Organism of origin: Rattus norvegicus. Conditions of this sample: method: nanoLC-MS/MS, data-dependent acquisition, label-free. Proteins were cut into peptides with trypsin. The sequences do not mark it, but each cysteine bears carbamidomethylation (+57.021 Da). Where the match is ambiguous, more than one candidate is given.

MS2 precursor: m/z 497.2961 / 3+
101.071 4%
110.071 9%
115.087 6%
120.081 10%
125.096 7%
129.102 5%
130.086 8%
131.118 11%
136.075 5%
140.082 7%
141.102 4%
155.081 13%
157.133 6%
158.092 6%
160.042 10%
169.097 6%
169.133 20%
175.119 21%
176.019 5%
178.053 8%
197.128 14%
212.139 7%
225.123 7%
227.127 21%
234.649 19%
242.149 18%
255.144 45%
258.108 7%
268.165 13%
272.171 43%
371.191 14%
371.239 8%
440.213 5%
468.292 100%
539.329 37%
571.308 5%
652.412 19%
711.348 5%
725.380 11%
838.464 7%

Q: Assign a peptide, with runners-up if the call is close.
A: LQELSPGLLAPVPR
Reliability: almost certain

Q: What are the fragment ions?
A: {"101.071": "Imm-Q", "141.102": "internal AP-CO", "155.081": "internal PG", "158.092": "y1-NH3", "169.097": "internal AP", "169.133": "internal PV-CO", "175.119": "y1", "197.128": "internal PV", "225.123": "b2-NH3", "234.649": "y4^2", "242.149": "b2", "255.144": "y2-NH3", "258.108": "internal QE", "268.165": "internal PGL", "272.171": "y2", "371.191": "b3", "371.239": "y3", "468.292": "y4", "539.329": "y5", "571.308": "b5", "652.412": "y6", "725.380": "b7", "838.464": "b8"}